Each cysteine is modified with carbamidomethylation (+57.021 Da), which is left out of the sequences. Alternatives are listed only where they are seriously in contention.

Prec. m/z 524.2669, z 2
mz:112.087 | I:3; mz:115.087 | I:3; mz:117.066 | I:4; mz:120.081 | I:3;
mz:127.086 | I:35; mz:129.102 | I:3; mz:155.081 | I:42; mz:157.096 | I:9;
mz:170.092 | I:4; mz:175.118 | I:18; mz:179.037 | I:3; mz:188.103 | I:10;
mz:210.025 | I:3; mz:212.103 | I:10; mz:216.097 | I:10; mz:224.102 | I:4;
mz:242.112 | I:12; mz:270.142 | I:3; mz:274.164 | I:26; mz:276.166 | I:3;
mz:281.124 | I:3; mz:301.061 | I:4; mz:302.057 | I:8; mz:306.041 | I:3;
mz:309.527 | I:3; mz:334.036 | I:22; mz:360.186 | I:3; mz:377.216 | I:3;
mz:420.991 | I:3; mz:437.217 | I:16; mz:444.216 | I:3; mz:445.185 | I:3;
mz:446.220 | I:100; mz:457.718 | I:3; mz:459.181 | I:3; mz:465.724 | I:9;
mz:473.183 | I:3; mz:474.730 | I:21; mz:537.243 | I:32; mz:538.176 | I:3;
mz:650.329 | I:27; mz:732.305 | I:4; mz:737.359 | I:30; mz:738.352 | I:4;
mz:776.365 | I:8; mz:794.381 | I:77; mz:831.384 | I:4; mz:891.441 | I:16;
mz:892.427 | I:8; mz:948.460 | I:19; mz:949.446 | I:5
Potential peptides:
* VGPGSICTTR [99%]
Molecular formula: C42H74N14O15S | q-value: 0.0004 | Neutral mass: 1046.519 Da | Peptide ends: one end was not made by the enzyme
Peak assignments:
112.087	imm. R-NH3
127.086	GP-CO internal
129.102	a2
155.081	GP internal
157.096	b2
175.118	y1
212.103	GPG internal
224.102	PGS-H2O internal
242.112	PGS internal
276.166	y2
360.186	y3-NH3
377.216	y3
437.217	y8-H2O(2+)
446.220	y8(2+)
465.724	y9-H2O(2+)
474.730	y9(2+)
537.243	y4
650.329	y5
737.359	y6
776.365	y7-H2O
794.381	y7
891.441	y8
948.460	y9

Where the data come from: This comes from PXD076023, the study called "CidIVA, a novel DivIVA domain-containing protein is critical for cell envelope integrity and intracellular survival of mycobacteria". FLAG immunoprecipitation from cell lysates; reduction with TCEP, alkylation with iodoacetamide, trypsin digestion 16 h at 37 °C, C18 cleanup; LC-MS/MS on Orbitrap, Proteome Discoverer results. The sample was digested using trypsin. Which instrument and fragmentation? orbitrap and HCD.